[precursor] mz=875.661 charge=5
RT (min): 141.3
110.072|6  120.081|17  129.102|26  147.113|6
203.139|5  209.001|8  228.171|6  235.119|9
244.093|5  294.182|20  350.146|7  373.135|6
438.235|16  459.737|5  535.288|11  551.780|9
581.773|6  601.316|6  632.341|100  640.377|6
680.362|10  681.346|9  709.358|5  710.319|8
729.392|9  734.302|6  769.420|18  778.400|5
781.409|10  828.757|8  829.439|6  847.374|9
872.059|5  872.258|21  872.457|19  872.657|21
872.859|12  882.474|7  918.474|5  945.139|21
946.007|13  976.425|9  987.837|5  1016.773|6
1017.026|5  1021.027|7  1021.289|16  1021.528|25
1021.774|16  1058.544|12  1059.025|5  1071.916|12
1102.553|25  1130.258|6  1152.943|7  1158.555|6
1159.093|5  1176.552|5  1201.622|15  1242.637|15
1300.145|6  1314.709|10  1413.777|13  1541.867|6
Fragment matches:
| m/z | ion |
|---|---|
| 147.11 | y1 +K |
| 294.18 | y2 +F |
| 680.36 | y6 |
| 781.41 | y7 +T |
| 918.47 | y8 +H |
| 459.74 | y8²⁺ |
| 581.77 | y10²⁺ +ED |
| 1242.64 | y22²⁺ |
| 828.76 | y22³⁺ |
| 1300.15 | y23²⁺ +D |
| 945.14 | y25³⁺ +PH |
| 987.84 | y26³⁺ +K |
| 640.38 | b5 |
| 769.42 | b6 +E |
| 1102.55 | b9 +FAD |
| 551.78 | b9²⁺ |
| 1201.62 | b10 +V |
| 601.32 | b10²⁺ |
| 1314.71 | b11 +I |
| 1413.78 | b12 +V |
| 1541.87 | b13 +K |
| 946.01 | b16²⁺ +PHD |
| 1152.94 | b30³⁺ |
| 129.10 | y1-H2O |
| 872.06 | parent-H2O⁵⁺ |
| 872.26 | parent-NH3⁵⁺ |
| 228.17 | internal VK |
| 235.12 | internal PH |
| 350.15 | internal PHD |
| 110.07 | immonium H |
| 120.08 | immonium F |
| 872.46 | parent-NH3⁵⁺ iso1 |
| 872.66 | parent-NH3⁵⁺ iso2 |
| 872.86 | parent-NH3⁵⁺ iso3 |
Proposed peptide: RLLEQEFADVIVKPHDPATVDEVLRLLDEDHTGTVEFK, 90%
Modifications: none
Monoisotopic mass: 4373.2543 Da
Matched intensity: 53%
Protein's organism: Homo sapiens
Residues the ladder does not order: R1-Q5, F7-D9, P14-H15, P17-D28, E29-D30, G33-E36

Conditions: The sample derives from Homo sapiens. Recorded for this sample: material: stimulated saliva; extract: LysC and trypsin digest; method: nano-LC C18 reversed phase, Q Exactive HF, top12 DDA HCD. Protein digestion was performed with trypsin. Ion dissociation was performed by HCD.